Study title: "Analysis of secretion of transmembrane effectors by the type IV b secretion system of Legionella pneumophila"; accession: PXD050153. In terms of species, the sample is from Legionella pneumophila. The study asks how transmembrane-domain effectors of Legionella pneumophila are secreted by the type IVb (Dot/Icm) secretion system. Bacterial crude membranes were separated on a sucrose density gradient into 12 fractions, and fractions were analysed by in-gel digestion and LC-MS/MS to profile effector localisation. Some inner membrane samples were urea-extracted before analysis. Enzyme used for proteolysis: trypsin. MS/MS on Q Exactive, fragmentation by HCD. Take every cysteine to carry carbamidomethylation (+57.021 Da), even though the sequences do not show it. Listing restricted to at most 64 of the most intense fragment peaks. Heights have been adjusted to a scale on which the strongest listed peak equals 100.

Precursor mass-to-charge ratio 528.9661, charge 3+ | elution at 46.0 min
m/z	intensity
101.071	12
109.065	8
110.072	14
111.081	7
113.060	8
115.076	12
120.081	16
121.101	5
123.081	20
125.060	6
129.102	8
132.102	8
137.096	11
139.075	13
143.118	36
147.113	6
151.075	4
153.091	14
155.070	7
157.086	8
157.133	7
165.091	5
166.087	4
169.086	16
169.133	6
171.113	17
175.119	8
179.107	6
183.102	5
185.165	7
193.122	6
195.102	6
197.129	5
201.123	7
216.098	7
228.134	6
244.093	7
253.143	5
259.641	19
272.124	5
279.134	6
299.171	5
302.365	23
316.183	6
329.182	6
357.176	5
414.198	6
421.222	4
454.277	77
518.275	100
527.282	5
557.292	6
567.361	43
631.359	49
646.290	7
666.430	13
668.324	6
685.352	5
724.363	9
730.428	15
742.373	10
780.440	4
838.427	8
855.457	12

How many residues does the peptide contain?
Length: 14 residues.

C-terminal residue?
Arginine, i.e. R.

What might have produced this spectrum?
1. GLQDLTNLVIPVM[Oxidation]R (very high)

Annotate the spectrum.
Imm-Q 101.071; a(2) 143.118; b(2) 171.113; y(1) 175.119; y(4)++ 259.641; b(3) 299.171; y(5)++ 316.183; LTN internal 329.182; LQD internal 357.176; b(4) 414.198; y(3) 421.222; y(4)-CH4SO 454.277; y(4) 518.275; b(5) 527.282; y(5)-CH4SO 567.361; y(5) 631.359; y(6)-CH4SO 666.430; b(7)-H2O 724.363; y(6) 730.428; b(7) 742.373; b(8)-NH3 838.427; b(8) 855.457

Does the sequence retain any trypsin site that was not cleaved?
No.

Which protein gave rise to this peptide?
KR domain-containing protein (C3928_08500, A0A2S6F027), residues 111 to 124; the same sequence is also encoded elsewhere (other genes: 2).

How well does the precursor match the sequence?
The m/z calculates to 528.9641, so the error is +3.8 ppm.

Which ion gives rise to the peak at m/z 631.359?
Assignment for m/z 631.359: y(5), i.e. the last 5 residues (IPVMR), charge 1+.